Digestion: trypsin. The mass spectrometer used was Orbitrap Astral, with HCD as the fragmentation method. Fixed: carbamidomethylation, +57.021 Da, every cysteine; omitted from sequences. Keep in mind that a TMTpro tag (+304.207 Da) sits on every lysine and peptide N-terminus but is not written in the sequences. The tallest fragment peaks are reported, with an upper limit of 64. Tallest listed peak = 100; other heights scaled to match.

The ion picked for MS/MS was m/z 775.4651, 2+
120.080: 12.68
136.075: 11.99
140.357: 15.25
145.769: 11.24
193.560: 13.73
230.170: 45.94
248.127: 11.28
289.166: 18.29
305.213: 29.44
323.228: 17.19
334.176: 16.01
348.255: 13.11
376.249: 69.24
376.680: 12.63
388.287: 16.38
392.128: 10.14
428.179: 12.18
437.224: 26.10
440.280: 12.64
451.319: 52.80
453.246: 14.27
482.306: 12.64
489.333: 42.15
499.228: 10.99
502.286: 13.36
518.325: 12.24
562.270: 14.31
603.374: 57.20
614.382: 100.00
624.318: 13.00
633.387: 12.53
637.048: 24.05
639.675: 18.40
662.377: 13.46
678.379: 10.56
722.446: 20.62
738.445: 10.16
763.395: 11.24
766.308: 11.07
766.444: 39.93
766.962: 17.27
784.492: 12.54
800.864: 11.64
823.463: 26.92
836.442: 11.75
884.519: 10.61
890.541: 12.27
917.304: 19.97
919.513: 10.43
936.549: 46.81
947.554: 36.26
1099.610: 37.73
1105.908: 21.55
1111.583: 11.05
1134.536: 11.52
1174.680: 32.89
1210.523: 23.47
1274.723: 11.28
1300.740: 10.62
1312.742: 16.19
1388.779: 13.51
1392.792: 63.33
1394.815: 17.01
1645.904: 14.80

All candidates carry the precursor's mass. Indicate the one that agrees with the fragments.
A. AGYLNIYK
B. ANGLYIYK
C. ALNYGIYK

Answer: C

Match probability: 99%
Identified fragments:
614.382	y2
376.249	b1
603.374	b3
451.319	y1
936.549	b6
489.333	b2
766.444	b4
1099.610	b7
947.554	y5
1174.680	y7
305.213	tag ion
823.463	b5
766.962	p-NH3++
334.176	int. YGI
348.255	a1
784.492	y4
136.075	immonium Y
919.513	b6-NH3
738.445	a4